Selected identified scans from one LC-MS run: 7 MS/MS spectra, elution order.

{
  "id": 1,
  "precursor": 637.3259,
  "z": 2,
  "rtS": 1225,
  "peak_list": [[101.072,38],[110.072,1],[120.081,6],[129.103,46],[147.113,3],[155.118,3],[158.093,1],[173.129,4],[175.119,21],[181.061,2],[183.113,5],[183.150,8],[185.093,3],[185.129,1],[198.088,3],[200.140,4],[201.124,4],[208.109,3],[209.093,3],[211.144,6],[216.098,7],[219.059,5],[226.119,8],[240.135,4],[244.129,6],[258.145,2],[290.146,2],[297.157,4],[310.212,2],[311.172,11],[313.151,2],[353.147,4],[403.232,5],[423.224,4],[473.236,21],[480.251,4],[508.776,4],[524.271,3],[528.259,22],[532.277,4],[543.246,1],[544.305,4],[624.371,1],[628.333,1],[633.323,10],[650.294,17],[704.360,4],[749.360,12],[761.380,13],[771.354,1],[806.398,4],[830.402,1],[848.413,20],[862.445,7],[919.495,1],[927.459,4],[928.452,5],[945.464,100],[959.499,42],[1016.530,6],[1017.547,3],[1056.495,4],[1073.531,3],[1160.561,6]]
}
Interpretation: ISQPSGATEIDR
ID confidence: 99%
Modified residues: none; Formula: C52H88N16O21; Calculated mass: 1272.6310 Da
Identified fragments:
* 101.072 = imm(Q)
* 158.093 = y(1)-NH3
* 173.129 = a(2)
* 175.119 = y(1)
* 183.113 = b(2)-H2O
* 185.093 = int(PS)
* 198.088 = int(SQ-H2O)
* 201.124 = b(2)
* 216.098 = int(SQ)
* 226.119 = int(QP)
* 290.146 = y(2)
* 311.172 = b(3)-H2O
* 313.151 = int(SQP)
* 403.232 = y(3)
* 473.236 = y(9)++
* 528.259 = y(10)-H2O++
* 532.277 = y(4)
* 543.246 = int(PSGATE)
* 633.323 = y(5)
* 704.360 = y(6)
* 761.380 = y(7)
* 830.402 = y(8)-H2O
* 848.413 = y(8)
* 927.459 = y(9)-H2O
* 945.464 = y(9)
* 1056.495 = y(10)-NH3
* 1073.531 = y(10)
* 1160.561 = y(11)

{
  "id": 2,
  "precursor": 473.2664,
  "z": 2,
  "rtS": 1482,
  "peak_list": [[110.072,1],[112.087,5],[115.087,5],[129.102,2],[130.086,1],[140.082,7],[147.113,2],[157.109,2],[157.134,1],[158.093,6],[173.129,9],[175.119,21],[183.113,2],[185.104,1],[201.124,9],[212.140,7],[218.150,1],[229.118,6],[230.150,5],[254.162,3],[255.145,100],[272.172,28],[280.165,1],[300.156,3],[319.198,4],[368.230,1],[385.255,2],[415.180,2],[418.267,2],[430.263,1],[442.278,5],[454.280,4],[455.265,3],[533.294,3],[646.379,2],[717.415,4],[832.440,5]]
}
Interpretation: IDAIDVTAK
ID confidence: 99%
Modified residues: none; Formula: C41H72N10O15; Calculated mass: 944.5179 Da
Identified fragments:
* 129.102 = y(1)-H2O
* 130.086 = y(1)-NH3
* 147.113 = y(1)
* 201.124 = a(2)
* 218.150 = y(2)
* 229.118 = b(2)
* 300.156 = b(3)
* 319.198 = y(3)
* 418.267 = y(4)
* 533.294 = y(5)
* 646.379 = y(6)
* 717.415 = y(7)
* 832.440 = y(8)

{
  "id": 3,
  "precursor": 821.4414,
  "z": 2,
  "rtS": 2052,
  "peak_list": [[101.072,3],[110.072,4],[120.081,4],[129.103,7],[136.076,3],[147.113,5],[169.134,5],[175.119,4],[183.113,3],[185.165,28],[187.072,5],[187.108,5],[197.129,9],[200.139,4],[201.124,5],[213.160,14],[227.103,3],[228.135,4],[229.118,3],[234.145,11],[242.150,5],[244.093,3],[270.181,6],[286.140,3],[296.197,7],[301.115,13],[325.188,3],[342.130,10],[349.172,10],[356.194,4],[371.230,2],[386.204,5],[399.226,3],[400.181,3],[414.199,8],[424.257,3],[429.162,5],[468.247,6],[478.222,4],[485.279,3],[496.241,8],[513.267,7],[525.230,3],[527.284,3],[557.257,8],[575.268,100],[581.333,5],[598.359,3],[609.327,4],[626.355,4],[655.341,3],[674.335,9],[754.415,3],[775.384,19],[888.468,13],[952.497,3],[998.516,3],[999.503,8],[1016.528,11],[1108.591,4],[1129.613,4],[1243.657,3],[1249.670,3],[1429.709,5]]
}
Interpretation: LVGENIQITVPEDSK
ID confidence: 99%
Modified residues: none; Formula: C71H120N18O26; Calculated mass: 1640.8621 Da
Identified fragments:
* 101.072 = imm(Q)
* 129.103 = y(1)-H2O
* 147.113 = y(1)
* 169.134 = int(VP-CO)
* 183.113 = int(TV-H2O)
* 185.165 = a(2)
* 187.072 = int(GE)
* 197.129 = int(VP)
* 200.139 = int(NI-CO)
* 201.124 = int(TV)
* 213.160 = b(2)
* 227.103 = int(PE)
* 228.135 = int(NI)
* 234.145 = y(2)
* 242.150 = int(IQ)
* 244.093 = int(EN)
* 270.181 = b(3)
* 286.140 = int(VGE)
* 301.115 = int(GEN)
* 342.130 = int(PED)
* 349.172 = y(3)
* 356.194 = int(NIQ)
* 371.230 = a(4)
* 399.226 = b(4)
* 400.181 = int(VGEN)
* 414.199 = int(GENI)
* 429.162 = int(PEDS)
* 496.241 = b(5)-NH3
* 513.267 = b(5)
* 557.257 = y(5)-H2O
* 575.268 = y(5)
* 598.359 = a(6)
* 609.327 = b(6)-NH3
* 626.355 = b(6)
* 674.335 = y(6)
* 754.415 = b(7)
* 775.384 = y(7)
* 888.468 = y(8)
* 998.516 = y(9)-H2O
* 999.503 = y(9)-NH3
* 1016.528 = y(9)
* 1129.613 = y(10)
* 1243.657 = y(11)
* 1429.709 = y(13)

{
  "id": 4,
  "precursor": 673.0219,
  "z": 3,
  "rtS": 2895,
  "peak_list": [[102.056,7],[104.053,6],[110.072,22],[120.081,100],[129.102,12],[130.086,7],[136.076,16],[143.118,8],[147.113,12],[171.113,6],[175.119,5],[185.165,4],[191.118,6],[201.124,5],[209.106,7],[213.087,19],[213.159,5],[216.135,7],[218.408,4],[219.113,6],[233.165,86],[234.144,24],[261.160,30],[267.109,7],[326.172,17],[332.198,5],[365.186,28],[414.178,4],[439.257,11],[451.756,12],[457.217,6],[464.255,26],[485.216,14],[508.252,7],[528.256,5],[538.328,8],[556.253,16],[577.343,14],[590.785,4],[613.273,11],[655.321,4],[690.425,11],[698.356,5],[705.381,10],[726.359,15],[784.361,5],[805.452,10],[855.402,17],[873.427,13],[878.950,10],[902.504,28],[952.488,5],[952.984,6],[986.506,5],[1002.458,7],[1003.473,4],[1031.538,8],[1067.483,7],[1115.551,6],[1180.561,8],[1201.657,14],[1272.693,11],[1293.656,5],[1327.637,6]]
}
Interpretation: LFAFEHAGIEPDIIVMSK
ID confidence: 99%
Modified residues: none; Formula: C94H145N21O26S; Calculated mass: 2016.0390 Da
Identified fragments:
* 102.056 = imm(E)
* 104.053 = imm(M)
* 110.072 = imm(H)
* 120.081 = imm(F)
* 129.102 = y(1)-H2O
* 130.086 = y(1)-NH3
* 143.118 = int(GI-CO)
* 147.113 = y(1)
* 171.113 = int(GI)
* 185.165 = int(IV-CO)
* 191.118 = int(FA-CO)
* 213.087 = int(PD)
* 213.159 = int(IV)
* 216.135 = y(2)-H2O
* 219.113 = int(FA)
* 233.165 = a(2)
* 234.144 = y(2)
* 261.160 = b(2)
* 267.109 = int(EH)
* 326.172 = int(PDI)
* 332.198 = b(3)
* 365.186 = y(3)
* 414.178 = int(FEH)
* 439.257 = int(PDII)
* 451.756 = y(8)++
* 464.255 = y(4)
* 485.216 = int(AFEH)
* 538.328 = int(PDIIV)
* 577.343 = y(5)
* 655.321 = b(12)-H2O++
* 690.425 = y(6)
* 705.381 = y(13)++
* 805.452 = y(7)
* 873.427 = b(8)
* 878.950 = y(16)++
* 902.504 = y(8)
* 952.488 = y(17)++
* 952.984 = y(17)++ iso1
* 986.506 = b(9)
* 1031.538 = y(9)
* 1115.551 = b(10)
* 1201.657 = y(11)
* 1272.693 = y(12)
* 1327.637 = b(12)

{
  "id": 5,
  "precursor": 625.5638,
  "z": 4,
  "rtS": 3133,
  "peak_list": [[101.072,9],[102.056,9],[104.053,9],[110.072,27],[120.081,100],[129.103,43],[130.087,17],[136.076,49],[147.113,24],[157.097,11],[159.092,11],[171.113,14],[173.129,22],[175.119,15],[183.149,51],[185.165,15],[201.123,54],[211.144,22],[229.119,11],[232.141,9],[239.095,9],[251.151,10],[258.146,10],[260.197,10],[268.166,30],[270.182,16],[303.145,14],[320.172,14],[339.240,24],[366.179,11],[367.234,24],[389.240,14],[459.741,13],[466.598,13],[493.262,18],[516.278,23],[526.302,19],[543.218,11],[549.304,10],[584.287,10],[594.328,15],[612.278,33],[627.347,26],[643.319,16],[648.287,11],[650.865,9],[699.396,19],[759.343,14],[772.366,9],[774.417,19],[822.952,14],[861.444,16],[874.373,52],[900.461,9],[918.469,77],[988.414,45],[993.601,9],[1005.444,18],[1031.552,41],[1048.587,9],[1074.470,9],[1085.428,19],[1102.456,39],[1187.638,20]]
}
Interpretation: YRYEFDNNPLGVIGSFTHLEK
ID confidence: 99%
Modified residues: none; Formula: C115H167N29O34; Calculated mass: 2498.2230 Da
Identified fragments:
* 102.056 = imm(E)
* 110.072 = imm(H)
* 120.081 = imm(F)
* 129.103 = y(1)-H2O
* 130.087 = y(1)-NH3
* 136.076 = imm(Y)
* 147.113 = y(1)
* 157.097 = int(GV)
* 171.113 = int(LG)
* 183.149 = int(PL-CO)
* 211.144 = int(PL)
* 251.151 = int(HL)
* 258.146 = y(2)-H2O
* 268.166 = int(PLG)
* 270.182 = int(LGV)
* 303.145 = b(2)-NH3
* 320.172 = b(2)
* 367.234 = int(PLGV)
* 389.240 = y(3)
* 459.741 = y(8)++
* 466.598 = y(13)+++
* 516.278 = y(9)++
* 526.302 = y(4)
* 543.218 = b(8)-NH3++
* 584.287 = a(4)
* 594.328 = y(11)++
* 612.278 = b(4)
* 627.347 = y(5)
* 648.287 = b(10)-NH3++
* 650.865 = y(12)++
* 699.396 = y(13)++
* 759.343 = b(5)
* 774.417 = y(6)
* 861.444 = y(7)
* 874.373 = b(6)
* 900.461 = y(8)-H2O
* 918.469 = y(8)
* 988.414 = b(7)
* 1031.552 = y(9)
* 1074.470 = a(8)
* 1085.428 = b(8)-NH3
* 1102.456 = b(8)
* 1187.638 = y(11)

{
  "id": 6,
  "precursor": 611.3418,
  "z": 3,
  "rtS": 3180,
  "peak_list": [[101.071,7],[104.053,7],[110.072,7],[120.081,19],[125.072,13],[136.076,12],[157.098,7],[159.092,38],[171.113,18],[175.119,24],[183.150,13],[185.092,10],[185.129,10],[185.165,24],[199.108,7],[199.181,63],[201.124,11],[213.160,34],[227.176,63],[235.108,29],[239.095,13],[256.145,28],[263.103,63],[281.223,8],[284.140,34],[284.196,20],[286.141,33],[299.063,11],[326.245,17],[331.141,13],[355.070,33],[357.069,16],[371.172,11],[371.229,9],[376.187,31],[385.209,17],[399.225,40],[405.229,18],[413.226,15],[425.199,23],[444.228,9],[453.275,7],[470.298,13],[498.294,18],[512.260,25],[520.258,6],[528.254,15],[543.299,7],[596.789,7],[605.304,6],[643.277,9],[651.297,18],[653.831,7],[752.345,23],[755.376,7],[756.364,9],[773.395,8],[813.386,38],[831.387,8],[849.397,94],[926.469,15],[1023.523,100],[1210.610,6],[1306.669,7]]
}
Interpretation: LLVLSPWPLGLDDTHR
ID confidence: 99%
Modified residues: none; Formula: C85H134N22O23; Calculated mass: 1830.9992 Da
Identified fragments:
* 110.072 = imm(H)
* 159.092 = imm(W)
* 175.119 = y(1)
* 199.181 = a(2)
* 227.176 = b(2)
* 284.196 = int(LGL)
* 286.141 = int(GLD)
* 326.245 = b(3)
* 371.172 = int(SPW)
* 399.225 = int(LGLD)
* 413.226 = y(3)
* 512.260 = y(9)++
* 528.254 = y(4)
* 596.789 = y(10)-NH3++
* 605.304 = y(10)++
* 643.277 = y(5)
* 653.831 = y(11)++
* 756.364 = y(6)
* 813.386 = y(7)
* 926.469 = y(8)
* 1023.523 = y(9)
Likely also present: MAQLVTELVPTMDMVR (3+), giving b(3) 331.141, y(3) 405.229, b(4) 444.228, y(4) 520.258, b(5) 543.299, y(5) 651.297, y(6) 752.345, y(7) 849.397

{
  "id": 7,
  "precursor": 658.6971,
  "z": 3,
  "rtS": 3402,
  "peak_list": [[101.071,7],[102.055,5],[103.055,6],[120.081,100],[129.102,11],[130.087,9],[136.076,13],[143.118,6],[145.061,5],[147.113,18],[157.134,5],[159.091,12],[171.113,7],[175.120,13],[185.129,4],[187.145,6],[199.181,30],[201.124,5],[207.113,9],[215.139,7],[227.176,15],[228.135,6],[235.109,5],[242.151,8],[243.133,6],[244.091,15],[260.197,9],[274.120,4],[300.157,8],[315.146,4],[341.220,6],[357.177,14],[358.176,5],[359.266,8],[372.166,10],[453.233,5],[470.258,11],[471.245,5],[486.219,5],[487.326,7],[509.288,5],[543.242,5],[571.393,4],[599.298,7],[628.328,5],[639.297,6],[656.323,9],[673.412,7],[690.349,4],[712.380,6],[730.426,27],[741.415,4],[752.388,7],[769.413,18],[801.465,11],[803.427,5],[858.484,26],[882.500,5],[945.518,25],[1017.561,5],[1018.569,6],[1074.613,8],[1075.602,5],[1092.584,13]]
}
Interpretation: IINELEGIFSGAGWQVLK
ID confidence: 99%
Modified residues: none; Formula: C92H144N22O26; Calculated mass: 1973.0622 Da
Identified fragments:
* 101.071 = imm(Q)
* 102.055 = imm(E)
* 120.081 = imm(F)
* 129.102 = y(1)-H2O
* 130.087 = y(1)-NH3
* 143.118 = int(GI-CO)
* 145.061 = int(SG)
* 147.113 = y(1)
* 159.091 = imm(W)
* 171.113 = int(GI)
* 199.181 = a(2)
* 207.113 = int(FS-CO)
* 215.139 = int(EL-CO)
* 227.176 = b(2)
* 228.135 = int(IN)
* 235.109 = int(FS)
* 243.133 = int(EL)
* 260.197 = y(2)
* 300.157 = int(LEG)
* 315.146 = int(WQ)
* 341.220 = b(3)
* 357.177 = int(INE)
* 359.266 = y(3)
* 372.166 = int(GWQ)
* 453.233 = b(4)-NH3
* 470.258 = b(4)
* 486.219 = int(NELE)
* 487.326 = y(4)
* 673.412 = y(5)
* 712.380 = b(6)
* 730.426 = y(6)
* 741.415 = a(7)
* 752.388 = b(7)-NH3
* 769.413 = b(7)
* 801.465 = y(7)
* 858.484 = y(8)
* 882.500 = b(8)
* 945.518 = y(9)
* 1092.584 = y(10)

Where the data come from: The sample was digested using trypsin. MS instrument: Q Exactive.